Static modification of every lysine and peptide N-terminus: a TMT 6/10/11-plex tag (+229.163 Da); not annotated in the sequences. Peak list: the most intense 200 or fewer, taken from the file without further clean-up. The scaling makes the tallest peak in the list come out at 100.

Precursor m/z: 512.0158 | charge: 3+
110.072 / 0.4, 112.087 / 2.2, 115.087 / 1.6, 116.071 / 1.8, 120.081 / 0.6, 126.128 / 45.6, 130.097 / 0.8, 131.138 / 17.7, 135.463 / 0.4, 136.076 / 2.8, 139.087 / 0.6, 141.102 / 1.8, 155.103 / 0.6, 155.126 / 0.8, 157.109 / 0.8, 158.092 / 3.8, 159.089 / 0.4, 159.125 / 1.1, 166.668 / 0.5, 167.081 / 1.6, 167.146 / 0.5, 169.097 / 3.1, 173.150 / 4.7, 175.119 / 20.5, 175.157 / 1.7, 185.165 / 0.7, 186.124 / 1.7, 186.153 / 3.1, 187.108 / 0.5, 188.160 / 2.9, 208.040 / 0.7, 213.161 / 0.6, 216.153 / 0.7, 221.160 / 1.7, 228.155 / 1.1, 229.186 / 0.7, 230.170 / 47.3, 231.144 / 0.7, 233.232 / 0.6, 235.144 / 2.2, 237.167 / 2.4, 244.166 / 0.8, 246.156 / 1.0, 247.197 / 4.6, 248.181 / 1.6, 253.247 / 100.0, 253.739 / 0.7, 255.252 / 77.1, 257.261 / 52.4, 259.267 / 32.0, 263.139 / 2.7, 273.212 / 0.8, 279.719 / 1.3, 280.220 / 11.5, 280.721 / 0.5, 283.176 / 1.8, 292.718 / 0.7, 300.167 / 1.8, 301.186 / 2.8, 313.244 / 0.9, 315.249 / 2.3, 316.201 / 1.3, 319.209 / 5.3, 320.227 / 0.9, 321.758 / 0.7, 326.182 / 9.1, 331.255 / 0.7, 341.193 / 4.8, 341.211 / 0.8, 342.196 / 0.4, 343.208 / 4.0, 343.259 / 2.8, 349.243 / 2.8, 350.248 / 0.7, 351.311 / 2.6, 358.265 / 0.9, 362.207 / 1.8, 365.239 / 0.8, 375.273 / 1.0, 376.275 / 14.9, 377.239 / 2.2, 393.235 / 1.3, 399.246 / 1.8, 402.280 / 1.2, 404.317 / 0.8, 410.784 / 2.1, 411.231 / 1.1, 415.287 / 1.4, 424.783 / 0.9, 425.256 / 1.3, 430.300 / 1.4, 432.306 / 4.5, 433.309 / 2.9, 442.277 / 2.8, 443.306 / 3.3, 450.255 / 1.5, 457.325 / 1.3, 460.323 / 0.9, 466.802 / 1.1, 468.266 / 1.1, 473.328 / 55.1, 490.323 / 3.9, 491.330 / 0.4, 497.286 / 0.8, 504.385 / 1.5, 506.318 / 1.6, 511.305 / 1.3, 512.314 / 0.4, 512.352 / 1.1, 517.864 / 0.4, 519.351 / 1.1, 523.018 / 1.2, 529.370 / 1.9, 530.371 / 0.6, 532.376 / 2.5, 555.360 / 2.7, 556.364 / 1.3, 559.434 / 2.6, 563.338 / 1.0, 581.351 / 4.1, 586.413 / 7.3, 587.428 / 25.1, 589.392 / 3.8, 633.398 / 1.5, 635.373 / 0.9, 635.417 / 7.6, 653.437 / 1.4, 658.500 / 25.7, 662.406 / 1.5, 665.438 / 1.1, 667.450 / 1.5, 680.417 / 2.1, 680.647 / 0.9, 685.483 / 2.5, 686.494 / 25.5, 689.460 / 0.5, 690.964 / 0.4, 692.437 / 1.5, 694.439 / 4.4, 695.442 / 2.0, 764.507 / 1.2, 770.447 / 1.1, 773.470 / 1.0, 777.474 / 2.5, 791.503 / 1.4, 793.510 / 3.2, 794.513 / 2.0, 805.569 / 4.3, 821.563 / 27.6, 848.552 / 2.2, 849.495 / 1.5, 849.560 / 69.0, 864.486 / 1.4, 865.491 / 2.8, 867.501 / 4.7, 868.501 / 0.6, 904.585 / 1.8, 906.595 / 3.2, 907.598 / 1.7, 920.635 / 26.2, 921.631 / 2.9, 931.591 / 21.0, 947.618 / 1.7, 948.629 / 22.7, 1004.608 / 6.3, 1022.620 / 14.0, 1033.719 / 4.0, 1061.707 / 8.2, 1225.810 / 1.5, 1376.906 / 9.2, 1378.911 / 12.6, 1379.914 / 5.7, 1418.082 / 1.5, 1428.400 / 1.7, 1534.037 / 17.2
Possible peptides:
* KVYVLPK: 99%
Precursor error: -0.5 ppm
Cleavages seen: 6 of 6
Measured neutral mass: 1533.026 Da
What each peak is: reporter at 126.128 | reporter at 131.138 | imm Y at 136.076 | cleaved tag at 230.170 | y2^2 at 237.167 | y1-18 at 358.265 | int(VYV) at 362.207 | y1 at 376.275 | y2 at 473.328 | a1 at 559.434 | y3 at 586.413 | b1 at 587.428 | a2 at 658.500 | y4 at 685.483 | b2 at 686.494 | a3 at 821.563 | y5 at 848.552 | b3 at 849.560 | a4 at 920.635 | a4 M+1 at 921.631 | b4-17 at 931.591 | y6 at 947.618 | b4 at 948.629 | a5 at 1033.719 | b5 at 1061.707 | prec at 1534.037

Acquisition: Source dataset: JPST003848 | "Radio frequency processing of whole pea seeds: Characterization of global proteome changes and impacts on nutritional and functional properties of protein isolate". Source species: Lathyrus oleraceus subsp. oleraceus. Experimental condition: material: seed protein isolate. Proteins were cut into peptides with trypsin. What were the spectra measured on? Q Exactive.